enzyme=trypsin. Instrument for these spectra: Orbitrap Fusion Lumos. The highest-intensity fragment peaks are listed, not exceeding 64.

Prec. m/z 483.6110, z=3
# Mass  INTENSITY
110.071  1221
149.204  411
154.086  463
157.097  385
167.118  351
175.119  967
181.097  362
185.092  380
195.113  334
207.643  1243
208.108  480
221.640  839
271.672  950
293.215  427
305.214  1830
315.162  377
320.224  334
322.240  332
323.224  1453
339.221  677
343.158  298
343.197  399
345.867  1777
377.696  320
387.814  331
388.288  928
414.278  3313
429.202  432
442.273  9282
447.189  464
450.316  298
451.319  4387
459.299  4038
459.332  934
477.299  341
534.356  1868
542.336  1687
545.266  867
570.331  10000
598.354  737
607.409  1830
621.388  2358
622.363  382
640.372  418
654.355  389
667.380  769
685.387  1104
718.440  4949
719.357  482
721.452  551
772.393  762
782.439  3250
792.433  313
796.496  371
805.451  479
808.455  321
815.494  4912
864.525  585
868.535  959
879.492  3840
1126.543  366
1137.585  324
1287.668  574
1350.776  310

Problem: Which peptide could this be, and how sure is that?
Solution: (tmtpro)-HQPPSM(ox)K(tmtpro), 99%

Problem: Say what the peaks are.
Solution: [(110.071, "imm. H"), (157.097, "PS-CO internal"), (167.118, "PP-CO internal"), (185.092, "PS internal"), (195.113, "PP internal"), (221.640, "b1++"), (305.214, "tag ion"), (343.197, "y3++"), (414.278, "a1+"), (442.273, "b1+"), (451.319, "y1+"), (534.356, "y2-CH4SO+"), (542.336, "a2+"), (570.331, "b2+"), (598.354, "y2+"), (621.388, "y3-CH4SO+"), (667.380, "b3+"), (685.387, "y3+"), (718.440, "y4-CH4SO+"), (782.439, "y4+"), (815.494, "y5-CH4SO+"), (879.492, "y5+")]

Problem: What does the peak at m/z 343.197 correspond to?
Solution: m/z 343.197 is labelled y3++, which refers to the last 3 residues (SMK), charge 2+.